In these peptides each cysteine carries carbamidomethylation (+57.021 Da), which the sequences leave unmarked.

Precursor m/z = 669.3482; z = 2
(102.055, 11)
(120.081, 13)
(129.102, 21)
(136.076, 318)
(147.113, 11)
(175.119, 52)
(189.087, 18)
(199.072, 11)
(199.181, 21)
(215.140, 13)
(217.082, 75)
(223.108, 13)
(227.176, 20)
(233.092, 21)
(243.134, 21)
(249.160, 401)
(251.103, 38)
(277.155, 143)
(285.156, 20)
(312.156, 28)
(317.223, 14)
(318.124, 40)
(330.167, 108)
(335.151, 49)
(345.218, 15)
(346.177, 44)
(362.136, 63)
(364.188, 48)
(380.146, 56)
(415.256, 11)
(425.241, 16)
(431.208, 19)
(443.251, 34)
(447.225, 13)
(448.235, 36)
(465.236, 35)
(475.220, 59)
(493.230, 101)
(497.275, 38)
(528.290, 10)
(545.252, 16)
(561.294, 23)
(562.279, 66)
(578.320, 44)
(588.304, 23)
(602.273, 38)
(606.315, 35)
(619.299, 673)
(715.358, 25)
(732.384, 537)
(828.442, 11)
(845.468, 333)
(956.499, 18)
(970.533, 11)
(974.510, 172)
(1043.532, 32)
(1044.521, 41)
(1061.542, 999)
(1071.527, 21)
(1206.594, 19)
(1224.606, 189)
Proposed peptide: IYSELIGNLCR (confident, 99%)
Chemical formula: C58H96N16O18S; Calculated mass: 1336.6809 Da; Share of listed intensity explained: 96%; Cleavages seen: 10 of 10; Measured neutral mass: 1336.682 Da; Order not fixed by the main ion series: none
Ion assignments:
175.119,y(1)
335.151,y(2)
448.235,y(3)
562.279,y(4)
619.299,y(5)
732.384,y(6)
845.468,y(7)
974.510,y(8)
1061.542,y(9)
1224.606,y(10)
277.155,b(2)
364.188,b(3)
493.230,b(4)
606.315,b(5)
318.124,y(2)-NH3
431.208,y(3)-NH3
545.252,y(4)-NH3
602.273,y(5)-NH3
715.358,y(6)-NH3
828.442,y(7)-NH3
956.499,y(8)-H2O
1043.532,y(9)-H2O
1044.521,y(9)-NH3
1206.594,y(10)-H2O
346.177,b(3)-H2O
475.220,b(4)-H2O
588.304,b(5)-H2O
249.160,a(2)
465.236,a(4)
578.320,a(5)
189.087,SE-CO internal
199.072,SE-H2O internal
199.181,LI-CO internal
215.140,EL-CO internal
217.082,SE internal
223.108,YS-CO internal
227.176,LI internal
233.092,YS-H2O internal
243.134,EL internal
251.103,YS internal
285.156,IGN internal
312.156,SEL-H2O internal
330.167,SEL internal
362.136,YSE-H2O internal
380.146,YSE internal
443.251,SELI internal
102.055,imm(E)
136.076,imm(Y)

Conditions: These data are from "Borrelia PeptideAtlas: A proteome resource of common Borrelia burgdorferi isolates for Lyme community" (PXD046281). Derived from Borreliella burgdorferi. The sample: run type: fraction series; strain: B31-5A4; extract: total proteome, high pH reversed-phase fractionation; fraction: fraction 10.